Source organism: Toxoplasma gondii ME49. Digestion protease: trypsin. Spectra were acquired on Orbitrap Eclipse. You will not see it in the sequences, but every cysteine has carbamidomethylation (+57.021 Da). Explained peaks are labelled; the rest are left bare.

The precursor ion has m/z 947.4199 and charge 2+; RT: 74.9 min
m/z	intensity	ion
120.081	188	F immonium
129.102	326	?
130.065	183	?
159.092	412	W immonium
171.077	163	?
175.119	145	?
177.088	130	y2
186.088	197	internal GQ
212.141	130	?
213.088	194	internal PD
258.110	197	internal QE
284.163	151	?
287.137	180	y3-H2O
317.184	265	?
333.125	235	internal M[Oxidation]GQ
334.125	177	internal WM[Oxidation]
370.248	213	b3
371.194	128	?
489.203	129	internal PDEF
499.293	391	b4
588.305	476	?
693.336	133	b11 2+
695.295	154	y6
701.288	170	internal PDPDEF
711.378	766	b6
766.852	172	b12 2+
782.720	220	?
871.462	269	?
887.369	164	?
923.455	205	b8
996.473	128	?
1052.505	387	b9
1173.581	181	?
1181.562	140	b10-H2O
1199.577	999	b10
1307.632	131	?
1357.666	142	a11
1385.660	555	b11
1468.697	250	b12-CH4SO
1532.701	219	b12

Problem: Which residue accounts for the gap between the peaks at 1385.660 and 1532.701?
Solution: The match is methionine (M) with oxidation: gap 147.041, residue mass 147.035.

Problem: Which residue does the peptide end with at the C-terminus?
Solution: Alanine (A).

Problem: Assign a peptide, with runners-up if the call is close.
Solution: KIQEPDPDEFWM[Oxidation]GQSA
Confidence in the match: 99%